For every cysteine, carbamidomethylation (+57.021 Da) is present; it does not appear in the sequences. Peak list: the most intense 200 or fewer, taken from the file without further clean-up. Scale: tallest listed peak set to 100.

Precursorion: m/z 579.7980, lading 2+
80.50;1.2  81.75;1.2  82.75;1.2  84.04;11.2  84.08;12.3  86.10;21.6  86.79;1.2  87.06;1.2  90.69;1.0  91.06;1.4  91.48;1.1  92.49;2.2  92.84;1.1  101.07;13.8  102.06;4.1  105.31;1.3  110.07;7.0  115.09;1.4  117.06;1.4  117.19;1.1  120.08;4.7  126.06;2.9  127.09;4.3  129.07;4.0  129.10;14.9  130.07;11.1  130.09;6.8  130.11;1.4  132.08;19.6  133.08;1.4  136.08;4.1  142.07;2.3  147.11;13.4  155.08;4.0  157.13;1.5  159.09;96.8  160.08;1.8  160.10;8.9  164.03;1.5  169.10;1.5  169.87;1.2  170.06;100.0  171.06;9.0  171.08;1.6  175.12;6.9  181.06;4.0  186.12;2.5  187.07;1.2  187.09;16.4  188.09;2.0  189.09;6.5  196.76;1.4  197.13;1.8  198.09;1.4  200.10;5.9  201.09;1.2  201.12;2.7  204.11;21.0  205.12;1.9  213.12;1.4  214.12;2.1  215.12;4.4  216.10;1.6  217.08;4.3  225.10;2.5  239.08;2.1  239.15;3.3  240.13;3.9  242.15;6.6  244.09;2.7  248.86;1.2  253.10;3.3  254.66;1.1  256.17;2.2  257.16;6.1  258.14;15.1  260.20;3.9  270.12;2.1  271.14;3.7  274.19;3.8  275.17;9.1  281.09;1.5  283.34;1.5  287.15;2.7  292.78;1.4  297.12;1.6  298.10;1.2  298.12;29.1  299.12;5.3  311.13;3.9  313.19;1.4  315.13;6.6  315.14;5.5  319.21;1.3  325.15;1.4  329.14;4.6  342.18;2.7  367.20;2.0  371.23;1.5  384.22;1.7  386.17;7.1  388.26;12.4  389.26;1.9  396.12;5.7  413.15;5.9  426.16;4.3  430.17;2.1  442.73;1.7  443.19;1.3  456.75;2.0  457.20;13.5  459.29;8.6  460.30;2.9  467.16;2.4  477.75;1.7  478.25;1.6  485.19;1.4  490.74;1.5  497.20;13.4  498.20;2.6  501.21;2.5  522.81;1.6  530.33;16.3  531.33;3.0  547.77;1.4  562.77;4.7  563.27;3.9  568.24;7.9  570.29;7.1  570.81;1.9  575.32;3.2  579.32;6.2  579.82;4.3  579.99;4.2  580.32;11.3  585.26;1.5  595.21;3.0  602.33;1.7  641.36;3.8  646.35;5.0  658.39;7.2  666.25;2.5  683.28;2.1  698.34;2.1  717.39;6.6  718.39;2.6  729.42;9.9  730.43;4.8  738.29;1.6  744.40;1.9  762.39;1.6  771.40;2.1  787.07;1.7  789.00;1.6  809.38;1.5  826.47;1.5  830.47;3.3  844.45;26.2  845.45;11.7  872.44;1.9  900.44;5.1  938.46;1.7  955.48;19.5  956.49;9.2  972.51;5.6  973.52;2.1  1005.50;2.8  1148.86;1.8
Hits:
- WQDAQAALQK | very strong, 99%
Precursor error: -1.3 ppm; Cleavages seen: 9 of 9; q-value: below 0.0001; Organism: Dicentrarchus labrax; Observed mass: 1157.581 Da; Stretches of unproven order: none
Fragment annotation: {"159.09": "Imm-W", "298.12": "b2-NH3", "844.45": "y8", "86.10": "Imm-L/I", "955.48": "y9-NH3", "530.33": "y5", "258.14": "y2-NH3", "129.10": "y1-H2O", "101.07": "Imm-Q", "147.11": "y1", "388.26": "y3", "84.08": "Imm-K-NH3", "845.45": "y8 isotope", "84.04": "Imm-Q-NH3", "729.42": "y7", "956.49": "y9-NH3 isotope", "275.17": "y2", "160.10": "Imm-W isotope", "459.29": "y4", "658.39": "y6", "386.17": "int(DAQA)", "130.09": "y1-NH3", "315.13": "int(QDA)", "242.15": "int(LQ)", "257.16": "y2-H2O", "200.10": "int(AQ)", "413.15": "b3-NH3", "972.51": "y9", "315.14": "b2", "299.12": "b2-NH3 isotope", "730.43": "y7 isotope", "641.36": "y6-NH3", "271.14": "int(AQA)", "531.33": "y5 isotope", "460.30": "y4 isotope", "244.09": "int(QD)", "287.15": "a2", "342.18": "int(AQAA)", "501.21": "b4", "256.17": "int(AAL)", "973.52": "y9 isotope", "430.17": "b3", "683.28": "b6-NH3", "389.26": "y3 isotope", "384.22": "int(QAAL)", "477.75": "y9-H2O^2+", "216.10": "int(QD-CO)", "478.25": "y9-H2O^2+ isotope", "371.23": "y3-NH3", "313.19": "int(ALQ)", "130.11": "y1-H2O isotope", "443.19": "int(QDAQ)", "187.07": "int(DA)"}

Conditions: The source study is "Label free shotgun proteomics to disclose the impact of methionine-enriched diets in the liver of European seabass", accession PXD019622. Material from Dicentrarchus labrax was analysed. Recorded for this sample: material: liver; time: 85 days of feeding. The protease here was trypsin. Instrument used: Q Exactive.